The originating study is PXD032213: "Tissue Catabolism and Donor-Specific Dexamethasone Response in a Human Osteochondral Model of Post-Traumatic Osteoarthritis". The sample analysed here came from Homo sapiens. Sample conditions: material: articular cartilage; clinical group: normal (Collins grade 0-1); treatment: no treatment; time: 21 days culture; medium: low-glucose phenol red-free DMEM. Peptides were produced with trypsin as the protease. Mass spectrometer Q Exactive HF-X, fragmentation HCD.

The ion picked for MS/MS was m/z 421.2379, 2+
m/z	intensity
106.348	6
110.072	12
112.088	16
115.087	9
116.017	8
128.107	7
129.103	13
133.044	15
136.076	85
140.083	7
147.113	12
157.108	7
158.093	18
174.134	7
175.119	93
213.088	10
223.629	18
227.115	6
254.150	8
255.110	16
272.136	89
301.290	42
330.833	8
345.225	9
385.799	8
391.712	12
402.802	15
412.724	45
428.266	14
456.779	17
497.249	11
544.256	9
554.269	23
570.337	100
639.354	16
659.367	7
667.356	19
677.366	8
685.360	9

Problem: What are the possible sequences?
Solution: RDPQGIR
How sure: 98%

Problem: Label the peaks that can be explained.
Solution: 175.12 y1 | 345.23 y3 | 570.34 y5 | 685.36 y6 | 272.14 b2 | 497.25 b4 | 554.27 b5 | 667.36 b6 | 157.11 y1-H2O | 158.09 y1-NH3 | 255.11 b2-NH3 | 412.72 precursor-NH3^2 | 213.09 internal DP | 112.09 Imm-R-NH3

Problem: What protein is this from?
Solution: Lysozyme C (LYZ, P61626), residues 119 to 125.

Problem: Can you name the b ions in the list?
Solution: b2, b4, b5 and b6.

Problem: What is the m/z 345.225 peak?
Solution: It is y3 at m/z 345.225: the last 3 residues (GIR), charge 1+.

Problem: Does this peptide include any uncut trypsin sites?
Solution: Yes, 1: after R1.